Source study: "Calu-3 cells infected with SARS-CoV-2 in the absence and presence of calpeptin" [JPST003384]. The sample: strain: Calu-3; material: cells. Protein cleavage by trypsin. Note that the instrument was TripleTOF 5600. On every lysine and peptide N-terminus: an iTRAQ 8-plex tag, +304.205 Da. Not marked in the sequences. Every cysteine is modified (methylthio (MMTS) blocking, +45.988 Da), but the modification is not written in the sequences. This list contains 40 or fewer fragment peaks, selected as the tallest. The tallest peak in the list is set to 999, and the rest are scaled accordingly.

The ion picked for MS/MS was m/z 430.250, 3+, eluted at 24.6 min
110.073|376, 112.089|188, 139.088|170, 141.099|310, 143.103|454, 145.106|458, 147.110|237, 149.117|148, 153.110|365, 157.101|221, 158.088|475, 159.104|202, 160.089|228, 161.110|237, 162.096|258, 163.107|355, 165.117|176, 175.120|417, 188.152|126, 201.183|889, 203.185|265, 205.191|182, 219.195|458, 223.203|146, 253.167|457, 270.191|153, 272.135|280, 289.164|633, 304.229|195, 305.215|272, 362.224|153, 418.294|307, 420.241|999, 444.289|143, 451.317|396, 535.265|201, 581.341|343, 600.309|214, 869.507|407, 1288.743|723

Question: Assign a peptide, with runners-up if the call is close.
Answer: DLRPVDNR (prob. 90%)

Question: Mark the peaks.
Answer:
ion	m/z
y1	175.12
y2	289.16
y5	600.31
y7	869.51
b1	420.24
y2-NH3	272.14
parent	1288.74
imm. R-NH3	112.09
intact tag	305.22

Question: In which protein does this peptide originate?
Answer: Exosome RNA helicase MTR4 (MTREX, P42285), residues 749 to 756.

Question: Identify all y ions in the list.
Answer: y1, y2, y5 and y7.

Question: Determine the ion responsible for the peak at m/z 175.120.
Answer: Ion: y1. m/z: 175.120. Corresponds to the last residue (R), charge 1+.